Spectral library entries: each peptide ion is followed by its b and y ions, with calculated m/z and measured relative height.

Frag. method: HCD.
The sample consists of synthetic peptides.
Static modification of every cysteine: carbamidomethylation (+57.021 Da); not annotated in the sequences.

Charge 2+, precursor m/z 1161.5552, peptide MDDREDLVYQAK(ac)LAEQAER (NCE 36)
-----
175.119	36% = y1
503.257	22% = y4
703.337	6% = y6
762.272	30% = b6
816.421	6% = y7
875.356	6% = b7
974.425	13% = b8
981.008	53% = y16++
986.527	15% = y8
1038.521	100% = y17++
1057.564	21% = y9
1137.488	4% = b9
1185.622	8% = y10
1265.547	12% = b10
1336.584	5% = b11
1348.686	35% = y11
1447.754	16% = y12
1560.838	31% = y13
1804.908	4% = y15
-----

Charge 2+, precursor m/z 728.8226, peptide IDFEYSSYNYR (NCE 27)
-----
175.119	4% = y1
229.118	34% = b2
338.182	6% = y2
376.187	20% = b3
452.225	10% = y3
476.712	3% = y7++
505.229	17% = b4
614.767	7% = y9++
615.289	18% = y4
668.293	5% = b5
702.321	32% = y5
789.353	88% = y6
952.416	100% = y7
1081.458	36% = y8
1228.527	25% = y9
1343.554	19% = y10
-----

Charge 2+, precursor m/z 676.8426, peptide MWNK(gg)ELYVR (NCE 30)
-----
175.119	21% = y1
274.187	12% = y2
318.127	28% = b2
432.170	6% = b3
437.251	29% = y3
461.261	4% = y6++
518.283	14% = y7++
550.335	23% = y4
611.322	24% = y8++
674.308	5% = b4
679.377	42% = y5
803.350	3% = b5
916.435	4% = b6
921.515	36% = y6
1035.558	100% = y7
1079.498	2% = b7
1221.637	13% = y8
-----

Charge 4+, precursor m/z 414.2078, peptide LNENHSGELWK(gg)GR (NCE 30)
-----
175.119	11% = y1
228.134	9% = b2
232.140	85% = y2
237.643	3% = y3++
330.682	16% = y4++
387.224	3% = y5++
441.191	5% = b8++
474.278	100% = y3
476.232	6% = y11+++
592.302	8% = y9++
608.279	2% = b5
649.323	3% = y10++
660.358	64% = y4
713.845	10% = y11++
773.442	10% = y5
881.375	37% = b8
902.484	2% = y6
959.506	3% = y7
994.459	7% = b9
1046.538	3% = y8
-----